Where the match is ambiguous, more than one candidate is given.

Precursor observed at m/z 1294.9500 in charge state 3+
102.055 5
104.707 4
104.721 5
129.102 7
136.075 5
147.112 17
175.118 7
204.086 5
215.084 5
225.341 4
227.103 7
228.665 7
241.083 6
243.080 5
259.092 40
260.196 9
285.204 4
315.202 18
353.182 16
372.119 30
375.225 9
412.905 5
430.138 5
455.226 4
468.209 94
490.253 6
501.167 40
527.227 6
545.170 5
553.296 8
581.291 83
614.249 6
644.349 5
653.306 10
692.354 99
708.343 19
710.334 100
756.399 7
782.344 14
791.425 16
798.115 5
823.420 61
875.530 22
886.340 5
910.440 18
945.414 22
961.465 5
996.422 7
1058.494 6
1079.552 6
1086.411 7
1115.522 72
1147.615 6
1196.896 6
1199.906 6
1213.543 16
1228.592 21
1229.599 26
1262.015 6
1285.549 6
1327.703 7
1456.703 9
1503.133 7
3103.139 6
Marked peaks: 147.112 [y1]; 260.196 [y2]; 375.225 [y3]; 490.253 [y4]; 653.306 [y5]; 782.344 [y6]; 945.414 [y7]; 1058.494 [y8]; 1115.522 [y9]; 1228.592 [y10]; 1327.703 [y11]; 1213.543 [y23 2+]; 1456.703 [b13]; 129.102 [y1-H2O]; 353.182 [b3-NH3]; 468.209 [b4-NH3]; 581.291 [b5-NH3]; 710.334 [b6-NH3]; 823.420 [b7-NH3]; 910.440 [b8-NH3]; 430.138 [int. DPC[Carbamidomethyl]G]; 102.055 [imm(E)]; 136.075 [imm(Y)]; 1229.599 [y10 13C]
Top candidate: QIQDLELSSVEVDPC[Carbamidomethyl]GDAQAAAEGAVLGLYEYDDLK isolated at M+1 90%
PTMs: carbamidomethylation on C15 | Monoisotopic mass: 3880.8201 Da | Matched intensity: 58% | Bonds covered: 12 of 35 | Source protein: Cytosol aminopeptidase (LAP3, P28838) | Taxon: Homo sapiens | Neutral mass: 3881.828 Da (M+1 peak) | Order taken from the database: Q1-D13, P14-A25

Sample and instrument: This sample is of Homo sapiens origin. Experimental condition: material: ejaculated spermatozoa. Enzyme: trypsin. Fragmentation method: HCD.